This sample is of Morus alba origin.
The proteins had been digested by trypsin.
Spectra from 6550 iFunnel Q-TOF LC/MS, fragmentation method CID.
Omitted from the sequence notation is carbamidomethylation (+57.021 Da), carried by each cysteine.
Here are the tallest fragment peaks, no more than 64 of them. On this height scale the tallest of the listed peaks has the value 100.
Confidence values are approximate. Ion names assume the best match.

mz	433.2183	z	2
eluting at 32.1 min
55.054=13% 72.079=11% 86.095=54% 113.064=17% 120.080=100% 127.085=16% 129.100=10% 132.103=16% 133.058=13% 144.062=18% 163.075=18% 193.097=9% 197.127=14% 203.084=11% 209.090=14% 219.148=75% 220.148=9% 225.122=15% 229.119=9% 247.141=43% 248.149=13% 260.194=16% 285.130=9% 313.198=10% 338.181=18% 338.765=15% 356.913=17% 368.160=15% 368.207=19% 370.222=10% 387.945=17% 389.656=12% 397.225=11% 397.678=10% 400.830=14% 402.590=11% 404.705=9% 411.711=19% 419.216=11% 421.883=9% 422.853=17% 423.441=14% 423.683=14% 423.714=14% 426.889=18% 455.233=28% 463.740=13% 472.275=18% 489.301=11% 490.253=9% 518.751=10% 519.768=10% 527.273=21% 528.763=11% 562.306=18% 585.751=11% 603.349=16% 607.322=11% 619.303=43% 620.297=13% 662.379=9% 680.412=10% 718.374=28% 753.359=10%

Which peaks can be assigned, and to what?
mz,ion
490.25,y4
619.30,y5 +E
718.37,y6 +V
247.14,b2 +FV
219.15,a2
72.08,V immonium
120.08,F immonium

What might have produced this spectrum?
FVEDVEK
Estimated confidence: fairly confident, 85%
Competing matches: other (doubtful, 15%)

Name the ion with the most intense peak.
Assignment for m/z 120.080: F immonium, i.e. the immonium ion of phenylalanine.